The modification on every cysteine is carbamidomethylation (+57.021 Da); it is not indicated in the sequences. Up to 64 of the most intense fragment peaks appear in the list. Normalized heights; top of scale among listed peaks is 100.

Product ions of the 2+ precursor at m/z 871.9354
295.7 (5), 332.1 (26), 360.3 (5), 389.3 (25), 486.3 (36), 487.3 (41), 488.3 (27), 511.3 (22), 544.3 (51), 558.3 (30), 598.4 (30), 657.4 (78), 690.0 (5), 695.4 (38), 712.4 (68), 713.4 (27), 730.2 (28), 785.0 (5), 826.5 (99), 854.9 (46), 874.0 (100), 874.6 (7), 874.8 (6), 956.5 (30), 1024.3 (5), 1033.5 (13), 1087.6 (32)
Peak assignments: y3 389.3, y4 486.3, y6 712.4, y7 826.5, b5 544.3, b6 657.4, y5-17 598.4, y6-17 695.4, y6 13C 713.4
Suggested sequence: IVDDTIMENPEPNKK
Estimated confidence: 90%
Modified residues: none; Calculated mass: 1741.8557 Da; Explained intensity: 51%; Bonds covered: 6 of 14; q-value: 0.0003; Taxon: Saccharomyces cerevisiae; Residues the ladder does not order: I1-T5, M7-E8, P10-E11, N13-K15

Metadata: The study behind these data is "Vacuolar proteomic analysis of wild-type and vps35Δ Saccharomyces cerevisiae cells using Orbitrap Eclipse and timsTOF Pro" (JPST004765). The sample derives from Saccharomyces cerevisiae. The sample: strain: BY4741; material: isolated vacuoles; genotype: vps35 deletion; time: stationary phase. Proteolysis was carried out with trypsin. The fragment scans are low resolution (about ±0.5 m/z).